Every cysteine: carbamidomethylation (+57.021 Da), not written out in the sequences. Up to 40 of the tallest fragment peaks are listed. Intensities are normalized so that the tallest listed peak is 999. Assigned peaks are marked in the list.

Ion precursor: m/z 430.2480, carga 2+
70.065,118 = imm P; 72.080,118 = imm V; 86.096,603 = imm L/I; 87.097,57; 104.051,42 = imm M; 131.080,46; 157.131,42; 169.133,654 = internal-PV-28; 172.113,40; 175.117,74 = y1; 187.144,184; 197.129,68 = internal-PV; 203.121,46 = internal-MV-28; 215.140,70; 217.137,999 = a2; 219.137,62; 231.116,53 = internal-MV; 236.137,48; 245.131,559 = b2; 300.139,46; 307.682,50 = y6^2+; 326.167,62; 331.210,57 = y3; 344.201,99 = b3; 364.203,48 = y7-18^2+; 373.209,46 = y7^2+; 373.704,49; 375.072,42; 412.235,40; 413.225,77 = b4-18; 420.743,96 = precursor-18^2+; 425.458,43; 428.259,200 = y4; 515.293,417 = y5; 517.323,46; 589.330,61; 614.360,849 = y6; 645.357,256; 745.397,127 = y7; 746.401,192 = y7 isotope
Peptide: LMVSPVGR selected as M+1 - highly likely; alternatively LTEILDR - less likely
Another sequence also explains some of the peaks.
Chemical formula: C37H67N11O10S
Intensity explained: 82%
Observed mass: 858.481 Da (M+1 peak)
Order not shown by the fragments: V6-G7

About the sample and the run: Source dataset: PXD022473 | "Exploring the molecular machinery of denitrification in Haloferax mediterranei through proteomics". The sample derives from Haloferax mediterranei ATCC 33500. The study characterises the membrane proteome of the haloarchaeon Haloferax mediterranei grown anaerobically with nitrate (denitrifying conditions). Membranes were solubilised with Triton X-100 into micelles, which were enriched for denitrification enzymes by two anion-exchange chromatography steps, and the crude extract and eluates were analysed by LC-MS/MS. The sample: strain: R-4 (ATCC 33500); material: membrane fraction (detergent micelles); genotype: wild type; treatment: anaerobic with 50 mM nitrate (denitrifying); time: 6 days anaerobic incubation; medium: 20% salt water with 0.5% yeast extract; extract: Triton X-100 solubilised membrane proteins; method: reversed-phase peptide LC, positive ESI QTOF, Auto MS/MS. The enzyme used for digestion was trypsin. Fragmentation method: CID.